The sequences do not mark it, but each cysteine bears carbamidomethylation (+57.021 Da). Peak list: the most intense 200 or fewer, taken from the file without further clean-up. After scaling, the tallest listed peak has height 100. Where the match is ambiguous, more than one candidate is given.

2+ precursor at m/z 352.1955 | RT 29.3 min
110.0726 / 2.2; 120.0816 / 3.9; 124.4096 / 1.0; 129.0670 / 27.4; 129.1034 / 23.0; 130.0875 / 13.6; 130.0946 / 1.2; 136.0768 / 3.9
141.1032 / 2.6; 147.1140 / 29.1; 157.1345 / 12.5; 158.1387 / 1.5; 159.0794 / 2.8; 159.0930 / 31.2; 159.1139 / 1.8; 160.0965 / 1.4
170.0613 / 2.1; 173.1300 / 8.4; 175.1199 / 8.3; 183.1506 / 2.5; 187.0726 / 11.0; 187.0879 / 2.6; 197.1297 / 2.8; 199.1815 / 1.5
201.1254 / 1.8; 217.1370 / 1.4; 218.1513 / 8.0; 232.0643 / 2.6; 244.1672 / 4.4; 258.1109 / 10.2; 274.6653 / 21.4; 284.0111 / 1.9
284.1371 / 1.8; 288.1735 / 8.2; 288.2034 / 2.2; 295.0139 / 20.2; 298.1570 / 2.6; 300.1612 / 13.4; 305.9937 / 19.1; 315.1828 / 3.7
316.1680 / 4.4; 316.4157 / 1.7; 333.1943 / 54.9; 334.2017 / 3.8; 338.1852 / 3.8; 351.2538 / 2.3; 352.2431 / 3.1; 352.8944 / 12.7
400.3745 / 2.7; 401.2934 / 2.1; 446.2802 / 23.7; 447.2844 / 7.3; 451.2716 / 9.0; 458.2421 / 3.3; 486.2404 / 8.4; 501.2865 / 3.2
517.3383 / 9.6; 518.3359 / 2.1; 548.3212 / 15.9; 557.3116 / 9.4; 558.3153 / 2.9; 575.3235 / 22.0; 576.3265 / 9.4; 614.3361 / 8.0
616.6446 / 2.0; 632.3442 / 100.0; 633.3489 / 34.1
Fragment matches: y1 = 147.1140, y2 = 333.1943, y3 = 446.2802, y4 = 575.3235, y5 = 632.3442, b2 = 129.0670, b3 = 258.1109, y1-H2O = 129.1034, y1-NH3 = 130.0875, y2-H2O = 315.1828, y2-NH3 = 316.1680, y4-H2O = 557.3116, y5-H2O = 614.3361, internal GE-CO = 159.0794, internal GE = 187.0726, internal GEIW = 486.2404, Imm-W = 159.0930, Imm-W iso1 = 160.0965, y3 iso1 = 447.2844, y4-H2O iso1 = 558.3153, y4 iso1 = 576.3265, y5 iso1 = 633.3489
Candidate sequences:
* AGEIWK [high]
Mods: none | Precursor error: +9.0 ppm | Bond coverage: 5 of 5 | Source protein: FACT complex subunit SSRP1 (SSRP1, Q08945) | Taxon: Homo sapiens | Measured neutral mass: 702.376 Da | Order not shown by the fragments: none

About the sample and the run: Material from Homo sapiens was analysed. enzyme=trypsin. The experiment used HCD for fragmentation.